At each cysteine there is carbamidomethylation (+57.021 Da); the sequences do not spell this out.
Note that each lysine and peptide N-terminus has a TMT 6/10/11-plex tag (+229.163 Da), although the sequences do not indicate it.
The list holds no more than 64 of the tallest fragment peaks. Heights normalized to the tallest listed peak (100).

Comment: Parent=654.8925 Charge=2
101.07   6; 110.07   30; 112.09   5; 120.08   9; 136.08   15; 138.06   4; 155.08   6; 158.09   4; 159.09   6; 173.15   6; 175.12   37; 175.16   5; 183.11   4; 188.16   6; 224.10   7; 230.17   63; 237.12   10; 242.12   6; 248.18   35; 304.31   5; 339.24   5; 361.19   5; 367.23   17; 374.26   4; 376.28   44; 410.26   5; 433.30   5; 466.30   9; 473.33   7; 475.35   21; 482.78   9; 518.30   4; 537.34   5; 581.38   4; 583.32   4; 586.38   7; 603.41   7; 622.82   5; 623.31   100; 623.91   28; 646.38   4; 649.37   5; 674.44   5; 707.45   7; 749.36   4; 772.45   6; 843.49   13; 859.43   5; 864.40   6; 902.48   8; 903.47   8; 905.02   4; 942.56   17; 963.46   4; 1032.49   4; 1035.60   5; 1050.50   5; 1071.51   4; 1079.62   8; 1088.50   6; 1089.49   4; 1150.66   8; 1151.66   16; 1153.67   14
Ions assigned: {"175.12": "y1", "772.45": "y7", "843.49": "y8", "942.56": "y9", "367.23": "b1", "466.30": "b2", "537.34": "b3", "707.45": "b5", "482.78": "b7 2+", "1035.60": "b8", "518.30": "b8 2+", "158.09": "y1-NH3", "339.24": "a1", "646.38": "prec-NH3 2+", "110.07": "immonium H", "112.09": "immonium R-NH3", "159.09": "immonium W", "230.17": "whole tag"}
Top candidate: HVAGLWAAVR
Conf.: very strong
Other contenders: none
PTMs: only the fixed ones
Formula: C58[13C]4H98N17[15N]O13
Theoretical neutral mass: 1307.7665 Da
Matched intensity: 34%
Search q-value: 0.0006
Residues the ladder does not order: G4-L5, W6-A7

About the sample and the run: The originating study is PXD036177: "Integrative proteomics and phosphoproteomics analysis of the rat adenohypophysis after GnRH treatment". Source species: Rattus norvegicus. Sample details: material: adenohypophysis; multiplexed conditions: negative control and GnRH (gonadorelin) treated. The protease here was trypsin. Fragmentation by HCD; spectra measured on Q Exactive HF.